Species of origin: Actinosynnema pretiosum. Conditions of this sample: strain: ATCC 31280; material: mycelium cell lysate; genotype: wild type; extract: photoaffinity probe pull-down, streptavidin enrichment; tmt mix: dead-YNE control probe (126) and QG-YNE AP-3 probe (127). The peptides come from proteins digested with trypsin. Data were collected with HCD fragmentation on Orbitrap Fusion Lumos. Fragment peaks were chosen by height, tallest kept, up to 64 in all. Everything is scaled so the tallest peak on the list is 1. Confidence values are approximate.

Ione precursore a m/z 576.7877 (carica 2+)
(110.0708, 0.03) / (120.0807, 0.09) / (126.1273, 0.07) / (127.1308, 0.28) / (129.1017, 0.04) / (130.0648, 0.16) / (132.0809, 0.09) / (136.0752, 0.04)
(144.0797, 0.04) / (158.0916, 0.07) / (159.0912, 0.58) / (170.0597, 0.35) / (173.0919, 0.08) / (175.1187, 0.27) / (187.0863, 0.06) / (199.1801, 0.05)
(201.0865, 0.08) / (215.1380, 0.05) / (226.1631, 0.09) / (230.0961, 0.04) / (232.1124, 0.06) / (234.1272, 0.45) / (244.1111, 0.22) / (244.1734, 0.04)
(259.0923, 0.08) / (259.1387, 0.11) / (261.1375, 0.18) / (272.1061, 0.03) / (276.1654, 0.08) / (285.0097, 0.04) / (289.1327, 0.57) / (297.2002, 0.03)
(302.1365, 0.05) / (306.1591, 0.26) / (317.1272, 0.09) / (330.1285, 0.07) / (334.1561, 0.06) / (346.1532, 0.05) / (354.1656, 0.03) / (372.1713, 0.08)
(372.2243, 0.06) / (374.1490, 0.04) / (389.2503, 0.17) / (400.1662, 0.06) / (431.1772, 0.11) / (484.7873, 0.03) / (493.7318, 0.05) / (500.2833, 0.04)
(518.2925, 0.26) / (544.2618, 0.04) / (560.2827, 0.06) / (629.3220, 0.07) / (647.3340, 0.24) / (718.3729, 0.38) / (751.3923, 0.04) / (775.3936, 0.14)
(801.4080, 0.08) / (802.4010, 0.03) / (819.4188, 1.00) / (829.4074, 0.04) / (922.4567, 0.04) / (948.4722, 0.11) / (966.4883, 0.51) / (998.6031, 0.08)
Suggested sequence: WFTAEELTR
Reliability: confident
Modified residues: none | Formula: C53H77N13O16 | Calculated monoisotopic mass: 1151.5611 Da | Precursor mass error: -0.2 ppm | From protein: Prenyltransferase (KCV87_15110, A0AA45R6Z2) | Protein positions: 228-236 | Taxon: Actinosynnema pretiosum | Precursor neutral mass: 1151.561 Da
Ions assigned:
175.1187  y1 +R
276.1654  y2 +T
389.2503  y3 +L
518.2925  y4 +E
647.3340  y5 +E
718.3729  y6 +A
819.4188  y7 +T
966.4883  y8 +F
334.1561  b2 +WF
158.0916  y1-NH3
259.1387  y2-NH3
372.2243  y3-NH3
500.2833  y4-H2O
629.3220  y5-H2O
801.4080  y7-H2O
802.4010  y7-NH3
948.4722  y8-H2O
306.1591  a2
173.0919  internal-TA
201.0865  internal-AE
215.1380  internal-LT
259.0923  internal-EE
302.1365  internal-TAE
330.1285  internal-AEE
431.1772  internal-TAEE
120.0807  immonium F
159.0912  immonium W